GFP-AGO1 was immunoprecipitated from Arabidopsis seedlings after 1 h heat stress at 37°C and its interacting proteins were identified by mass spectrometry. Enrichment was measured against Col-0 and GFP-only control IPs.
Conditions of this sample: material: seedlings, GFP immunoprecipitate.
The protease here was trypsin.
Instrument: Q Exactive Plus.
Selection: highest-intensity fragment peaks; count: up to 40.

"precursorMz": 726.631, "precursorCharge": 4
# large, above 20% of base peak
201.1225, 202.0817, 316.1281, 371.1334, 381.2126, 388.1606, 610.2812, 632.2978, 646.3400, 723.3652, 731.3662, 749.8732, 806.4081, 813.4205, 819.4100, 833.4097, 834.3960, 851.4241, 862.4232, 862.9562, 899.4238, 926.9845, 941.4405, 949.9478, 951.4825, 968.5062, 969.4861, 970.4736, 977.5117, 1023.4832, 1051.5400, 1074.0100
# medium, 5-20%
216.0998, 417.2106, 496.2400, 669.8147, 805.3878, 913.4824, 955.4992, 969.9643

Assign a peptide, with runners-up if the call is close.
VTC(cam)QRPIDREKDILQTVQLNDYAK
Reliability: secure

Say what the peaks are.
b2 = 201.12, y3 = 381.21, y7-H2O^2 = 417.21, y4 = 496.24, y5 = 610.28, y6 = 723.37, b12^2 = 749.87, b13^2 = 806.41, y7-H2O = 833.41, y7-NH3 = 834.40, y7 = 851.42, b14^2 = 862.96, b15^2 = 926.98, b16-H2O^2 = 968.51, b8 = 970.47, b16^2 = 977.51, y9 = 1051.54

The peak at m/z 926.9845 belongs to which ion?
The ion b15^2 accounts for m/z 926.9845: the first 15 residues (VTCQRPIDREKDILQ), charge 2+.

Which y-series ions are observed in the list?
y3, y4, y5, y6, y7 and y9.